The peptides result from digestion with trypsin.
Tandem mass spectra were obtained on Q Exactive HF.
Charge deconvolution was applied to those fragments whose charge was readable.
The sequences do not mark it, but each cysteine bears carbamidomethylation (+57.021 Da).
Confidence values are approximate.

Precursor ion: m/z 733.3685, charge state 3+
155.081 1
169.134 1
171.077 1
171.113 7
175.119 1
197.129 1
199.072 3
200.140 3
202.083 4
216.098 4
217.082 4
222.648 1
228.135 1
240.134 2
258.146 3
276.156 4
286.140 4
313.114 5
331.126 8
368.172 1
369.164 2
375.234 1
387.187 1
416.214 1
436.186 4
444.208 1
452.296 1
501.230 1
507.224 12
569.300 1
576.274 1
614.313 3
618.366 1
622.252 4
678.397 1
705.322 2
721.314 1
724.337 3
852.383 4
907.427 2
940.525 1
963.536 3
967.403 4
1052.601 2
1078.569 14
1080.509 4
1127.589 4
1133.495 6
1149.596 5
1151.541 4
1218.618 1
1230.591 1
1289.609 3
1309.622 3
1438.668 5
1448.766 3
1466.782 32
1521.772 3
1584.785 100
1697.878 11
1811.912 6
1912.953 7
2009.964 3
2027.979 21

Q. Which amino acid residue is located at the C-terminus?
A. Lysine, symbol K.

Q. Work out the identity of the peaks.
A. 169.13: internal PV-CO, 171.11: b2+, 197.13: internal PV, 199.07: internal DT-H2O, 200.14: internal NI-CO, 216.10: internal TN, 217.08: internal DT, 228.14: internal NI, 258.15: a3+, 276.16: y2+, 286.14: b3+, 313.11: internal DTN-H2O, 331.13: internal DTN, 387.19: b4+, 436.19: y3+, 444.21: internal DTNI, 452.30: internal PVVR, 501.23: b5+, 507.22: y4+, 614.31: b6+, 622.25: y5+, 678.40: internal PVVRPE, 721.31: y6+, 1133.50: y9+, 1289.61: y10+, 1584.79: y13+, 1697.88: y14+, 1811.91: y15+, 1912.95: y16+, 2009.96: y17-H2O+, 2027.98: y17+

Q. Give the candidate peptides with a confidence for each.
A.
  AVDTNIPVVRPEWVDACEK (99%)

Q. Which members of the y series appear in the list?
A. y2, y3, y4, y5, y6, y9, y10, y13, y14, y15, y16 and y17.

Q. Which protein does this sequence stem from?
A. Chitin biosynthesis protein CHS5 (BJF96_g3788, A0AA44WKA3), residues 221 to 239 (shared; other genes: 1).

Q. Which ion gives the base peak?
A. The ion at m/z 1584.785 is y13+, corresponding to the last 13 residues (PVVRPEWVDACEK), charge 1+.

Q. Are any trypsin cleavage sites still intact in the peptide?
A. None.